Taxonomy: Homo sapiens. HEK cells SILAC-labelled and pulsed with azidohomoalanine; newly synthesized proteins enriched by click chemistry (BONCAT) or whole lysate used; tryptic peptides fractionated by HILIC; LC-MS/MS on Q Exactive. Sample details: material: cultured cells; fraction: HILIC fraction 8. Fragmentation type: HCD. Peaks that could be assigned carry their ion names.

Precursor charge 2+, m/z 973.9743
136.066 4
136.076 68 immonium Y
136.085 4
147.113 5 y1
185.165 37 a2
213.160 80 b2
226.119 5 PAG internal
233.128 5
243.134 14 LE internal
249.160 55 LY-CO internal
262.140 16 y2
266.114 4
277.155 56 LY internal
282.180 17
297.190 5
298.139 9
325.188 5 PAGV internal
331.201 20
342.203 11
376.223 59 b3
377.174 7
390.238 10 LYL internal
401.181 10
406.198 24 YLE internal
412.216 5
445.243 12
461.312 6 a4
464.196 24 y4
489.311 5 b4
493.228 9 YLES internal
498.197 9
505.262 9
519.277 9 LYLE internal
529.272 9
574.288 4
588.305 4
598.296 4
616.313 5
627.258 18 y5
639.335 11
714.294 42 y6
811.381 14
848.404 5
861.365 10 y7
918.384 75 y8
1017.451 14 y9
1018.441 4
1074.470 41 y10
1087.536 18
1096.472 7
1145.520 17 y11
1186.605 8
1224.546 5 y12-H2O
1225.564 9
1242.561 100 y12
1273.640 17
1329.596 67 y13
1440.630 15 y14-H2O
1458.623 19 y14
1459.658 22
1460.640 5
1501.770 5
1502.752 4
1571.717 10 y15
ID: VLYLESPAGVGFSYSDDK
Probability correct: 99%
Elemental formula: C89H131N19O30 | Bond coverage: 15 of 17 | Source protein: Lysosomal protective protein (CTSA, P10619) | Protein positions: 123-140 | Observed mass: 1945.934 Da | Residues whose order the peaks leave open: V1-L2, S15-D16